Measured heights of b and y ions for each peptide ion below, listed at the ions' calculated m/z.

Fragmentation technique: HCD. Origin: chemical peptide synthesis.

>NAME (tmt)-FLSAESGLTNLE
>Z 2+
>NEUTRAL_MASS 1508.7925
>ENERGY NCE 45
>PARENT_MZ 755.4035
peak_mz,norm. int.,label
148.060,170,y1
261.145,170,y2
377.239,920,b1
490.323,710,b2
577.355,1000,b3
648.392,860,b4
777.434,780,b5
864.466,420,b6
921.488,690,b7
1034.572,50,b8

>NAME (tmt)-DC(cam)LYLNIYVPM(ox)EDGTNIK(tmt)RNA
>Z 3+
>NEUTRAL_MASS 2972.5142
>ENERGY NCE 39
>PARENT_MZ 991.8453
peak_mz,norm. int.,label
345.197,280,b1
360.199,40,y3
472.796,50,y6++
505.228,330,b2
551.830,520,y8++
609.344,60,y9++
618.312,710,b3
673.865,40,y10++
717.457,40,y4
781.375,960,b4
795.909,40,y12++
830.541,30,y5
894.459,470,b5
1008.502,1000,b6
1045.632,20,y7
1102.653,300,y8
1121.586,290,b7
1217.680,40,y9
1284.650,110,b8
1346.723,40,y10
1383.718,40,b9

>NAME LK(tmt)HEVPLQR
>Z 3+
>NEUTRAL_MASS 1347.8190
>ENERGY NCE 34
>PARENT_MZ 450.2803
peak_mz,norm. int.,label
175.119,130,y1
257.161,110,y4++
303.178,40,y2
304.708,890,b3++
369.229,840,b4++
416.262,60,y3
418.763,250,b5++
439.746,310,y7++
467.290,20,b6++
471.349,530,b2
513.314,1000,y4
523.832,10,b7++
608.408,40,b3
612.383,340,y5
618.375,20,y8++
737.451,20,b4
741.425,220,y6
836.519,10,b5
878.484,20,y7

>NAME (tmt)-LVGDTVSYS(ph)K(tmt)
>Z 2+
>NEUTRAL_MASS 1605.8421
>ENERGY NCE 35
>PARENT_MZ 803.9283
peak_mz,norm. int.,label
343.254,1000,b1
376.276,500,y1
442.323,460,b2
499.344,100,b3
614.371,730,b4
715.419,320,b5
814.487,240,b6
901.519,160,b7
993.486,40,y6
1064.583,60,b8

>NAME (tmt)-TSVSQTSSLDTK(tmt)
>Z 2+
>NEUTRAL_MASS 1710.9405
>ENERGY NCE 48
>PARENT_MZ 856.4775
peak_mz,norm. int.,label
331.218,670,b1
376.276,340,y1
418.250,1000,b2
477.323,620,y2
517.318,320,b3
592.350,110,y3
604.350,260,b4
705.434,60,y4
732.409,140,b5
792.466,40,y5
833.457,50,b6
879.498,30,y6
920.489,30,b7
980.546,20,y7
1007.521,20,b8
1235.632,20,b10

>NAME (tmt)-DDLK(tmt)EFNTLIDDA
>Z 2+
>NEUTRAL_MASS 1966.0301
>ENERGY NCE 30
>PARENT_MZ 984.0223
peak_mz,norm. int.,label
205.082,40,y2
320.109,30,y3
345.197,180,b1
433.193,30,y4
460.224,360,b2
573.308,40,b3
603.842,160,b6++
660.864,400,b7++
711.387,800,b8++
767.930,1000,b9++
824.472,540,b10++
881.985,650,b11++
939.498,500,b12++
1059.609,60,b5
1206.677,30,b6
1320.720,40,b7
1394.736,20,y10
1421.768,40,b8
1507.821,30,y11
1534.852,20,b9

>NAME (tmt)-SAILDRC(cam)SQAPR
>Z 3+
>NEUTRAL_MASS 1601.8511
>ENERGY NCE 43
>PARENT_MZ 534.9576
peak_mz,norm. int.,label
172.108,20,y3++
175.119,480,y1
272.172,260,y2
317.202,380,b1
343.209,130,y3
388.239,1000,b2
437.719,130,y7++
443.271,60,b6++
501.323,660,b3
523.287,20,b7++
558.299,170,y5
566.803,20,b8++
614.407,140,b4
630.832,70,b9++
643.835,20,y11++
718.330,210,y6
729.434,230,b5
874.431,20,y7
1102.542,20,y9

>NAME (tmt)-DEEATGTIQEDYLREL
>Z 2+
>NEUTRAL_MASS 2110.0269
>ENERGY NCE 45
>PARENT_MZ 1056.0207
peak_mz,norm. int.,label
132.102,20,y1
345.197,1000,b1
417.246,190,y3
474.240,610,b2
530.330,100,y4
603.282,800,b3
674.319,370,b4
693.393,580,y5
775.367,190,b5
808.420,100,y6
832.389,310,b6
933.436,290,b7
1046.520,50,b8
1065.521,40,y8

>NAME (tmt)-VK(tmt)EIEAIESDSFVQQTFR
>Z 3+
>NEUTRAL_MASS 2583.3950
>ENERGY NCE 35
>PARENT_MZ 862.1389
peak_mz,norm. int.,label
175.119,150,y1
322.187,60,y2
329.239,90,b1
343.752,50,b2++
408.273,490,b3++
423.235,70,y3
464.815,230,b4++
529.337,1000,b5++
564.855,970,b6++
621.397,370,b7++
679.352,190,y5
685.918,400,b8++
729.434,100,b9++
778.421,220,y6
786.948,340,b10++
815.539,70,b3
830.464,190,b11++
903.998,70,b12++
925.489,130,y7
928.623,40,b4
953.532,50,b13++
1012.521,470,y8
1017.562,20,b14++
1057.666,140,b5
1081.591,10,b15++
1127.548,160,y9
1128.703,90,b6
1205.649,60,b17++
1241.787,50,b7
1343.623,390,y11
1370.830,30,b8
1456.707,120,y12
1527.744,170,y13
1572.889,20,b10
1656.786,80,y14
1659.921,10,b11
1769.870,40,y15
1898.913,20,y16

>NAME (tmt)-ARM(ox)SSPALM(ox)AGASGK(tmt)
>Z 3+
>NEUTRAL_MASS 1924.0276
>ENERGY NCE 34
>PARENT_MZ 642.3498
peak_mz,norm. int.,label
229.158,20,b2++
260.668,40,y3++
296.187,10,y4++
301.207,40,b1
302.676,20,b3++
346.192,30,b4++
360.216,40,y6++
376.276,100,y1
389.708,60,b5++
433.297,480,y2
433.734,80,y7++
438.234,10,b6++
457.308,10,b2
473.753,240,b7++
490.276,40,y8++
520.329,830,y3
530.295,520,b8++
574.321,70,y10++
591.366,420,y4
603.812,830,b9++
639.331,390,b10++
648.388,1000,y5
667.842,260,b11++
703.360,150,b12++
719.425,600,y6
746.876,70,b13++
778.408,40,b5
866.460,100,y7
946.498,60,b7
1059.582,60,b8
1147.634,10,y10
1206.617,20,b9